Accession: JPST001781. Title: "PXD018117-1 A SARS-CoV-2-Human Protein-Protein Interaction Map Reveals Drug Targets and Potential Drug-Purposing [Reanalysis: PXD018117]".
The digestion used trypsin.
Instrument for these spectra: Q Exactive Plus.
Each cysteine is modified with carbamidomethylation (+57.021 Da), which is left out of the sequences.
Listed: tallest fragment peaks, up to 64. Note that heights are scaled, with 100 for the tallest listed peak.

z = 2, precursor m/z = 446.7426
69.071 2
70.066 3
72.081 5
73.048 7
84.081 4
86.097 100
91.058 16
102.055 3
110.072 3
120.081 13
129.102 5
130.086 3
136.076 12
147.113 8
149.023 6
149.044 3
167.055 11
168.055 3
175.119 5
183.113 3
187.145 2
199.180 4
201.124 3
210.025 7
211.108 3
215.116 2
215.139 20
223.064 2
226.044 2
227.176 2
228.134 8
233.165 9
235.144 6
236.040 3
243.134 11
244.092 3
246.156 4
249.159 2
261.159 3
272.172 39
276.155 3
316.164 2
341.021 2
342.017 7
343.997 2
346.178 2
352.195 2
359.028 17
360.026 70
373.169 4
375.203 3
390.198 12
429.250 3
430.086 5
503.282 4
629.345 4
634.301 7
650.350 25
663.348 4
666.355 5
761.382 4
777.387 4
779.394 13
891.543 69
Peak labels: [(147.113, "y1"), (276.155, "y2"), (650.350, "y5"), (779.394, "y6"), (243.134, "b2"), (390.198, "b3"), (503.282, "b4"), (129.102, "y1-18"), (130.086, "y1-17"), (373.169, "y3-17"), (761.382, "y6-18"), (215.139, "a2"), (375.203, "int(FIN)"), (84.081, "imm(K-17)"), (86.097, "imm(L/I)"), (102.055, "imm(E)"), (120.081, "imm(F)")]
Top candidate: IEFINEK [0.99]
PTMs: none
Monoisotopic mass: 891.4702 Da
Backbone bonds with an ion: 6 of 6
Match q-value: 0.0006
Residues whose order the peaks leave open: none